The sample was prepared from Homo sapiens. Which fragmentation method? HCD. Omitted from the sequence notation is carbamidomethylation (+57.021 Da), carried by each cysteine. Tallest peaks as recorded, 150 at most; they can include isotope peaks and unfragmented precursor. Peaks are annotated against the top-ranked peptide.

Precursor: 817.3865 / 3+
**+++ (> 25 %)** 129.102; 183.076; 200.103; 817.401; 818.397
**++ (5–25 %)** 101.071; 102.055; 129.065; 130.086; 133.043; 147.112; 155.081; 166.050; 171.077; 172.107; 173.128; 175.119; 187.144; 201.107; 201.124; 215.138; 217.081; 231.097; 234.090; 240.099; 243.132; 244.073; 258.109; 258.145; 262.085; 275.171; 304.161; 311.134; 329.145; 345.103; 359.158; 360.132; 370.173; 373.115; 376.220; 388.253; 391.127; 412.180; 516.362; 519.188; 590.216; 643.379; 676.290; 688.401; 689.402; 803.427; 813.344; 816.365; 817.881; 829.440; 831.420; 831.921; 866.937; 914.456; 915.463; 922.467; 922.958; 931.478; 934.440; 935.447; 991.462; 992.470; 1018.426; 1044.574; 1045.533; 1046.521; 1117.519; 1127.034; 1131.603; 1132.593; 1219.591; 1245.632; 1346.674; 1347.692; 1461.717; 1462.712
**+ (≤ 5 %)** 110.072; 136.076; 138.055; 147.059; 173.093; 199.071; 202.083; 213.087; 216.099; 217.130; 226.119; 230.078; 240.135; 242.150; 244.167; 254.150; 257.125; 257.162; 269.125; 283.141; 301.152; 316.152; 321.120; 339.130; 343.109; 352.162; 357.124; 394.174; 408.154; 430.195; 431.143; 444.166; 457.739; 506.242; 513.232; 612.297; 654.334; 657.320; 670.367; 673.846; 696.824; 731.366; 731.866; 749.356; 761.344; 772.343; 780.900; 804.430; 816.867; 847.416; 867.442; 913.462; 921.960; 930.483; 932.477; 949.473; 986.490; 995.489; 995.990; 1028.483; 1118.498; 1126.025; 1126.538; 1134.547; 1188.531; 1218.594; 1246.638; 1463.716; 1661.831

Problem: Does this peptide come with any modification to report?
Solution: Yes, the peptide carries deamidation on N16.

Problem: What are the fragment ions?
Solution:
- y1 +K, 147.112
- y2 +Q, 275.171
- y3 +L, 388.253
- y6 +GDK, 688.401
- y7 +N[Deamidated], 803.427
- y8 +Q, 931.478
- y9 +L, 1044.574
- y10 +S, 1131.603
- y11 +N, 1245.632
- y12 +T, 1346.674
- y12++, 673.846
- y13 +D, 1461.717
- y13++, 731.366
- y14++ +V, 780.900
- y15 +T, 1661.831
- y15++, 831.420
- y16++ +A, 866.937
- y18++ +EQ, 995.489
- y20++ +CT, 1126.025
- b2 +AQ, 200.103
- b3 +C, 360.132
- b5 +TE, 590.216
- y1-H2O, 129.102
- y1-NH3, 130.086
- y2-H2O, 257.162
- y2-NH3, 258.145
- y8-H2O, 913.462
- y8-NH3, 914.456
- y8-NH3++, 457.739
- y17-H2O++, 921.960
- y17-NH3++, 922.467
- y18-H2O++, 986.490
- y20-NH3++, 1117.519
- b2-NH3, 183.076
- b3-NH3, 343.109
- a2, 172.107
- internal-QAT-H2O, 283.141
- internal-QAT, 301.152
- internal-EQA-H2O, 311.134
- internal-TVD, 316.152
- internal-EQA, 329.145
- internal-TEQ, 359.158
- internal-CTE-H2O, 373.115
- internal-CTE, 391.127
- internal-TEQA, 430.195
- internal-QCTE, 519.188
- imm. Q, 101.071
- imm. E, 102.055
- imm. C(cam), 133.043
- b2 isotope, 201.107
- y6 isotope, 689.402
- y13++ isotope, 731.866
- y7 isotope, 804.430
- y15++ isotope, 831.921
- y16++ isotope, 867.442
- y8-NH3 isotope, 915.463
- y8 isotope, 932.477
- y18++ isotope, 995.990
- y11 isotope, 1246.638
- y13 isotope, 1462.712
- y13 2nd isotope, 1463.716

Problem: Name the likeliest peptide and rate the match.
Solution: AQCTEQATVDTNSLQN[Deamidated]GDKLQK
Reliability: 99%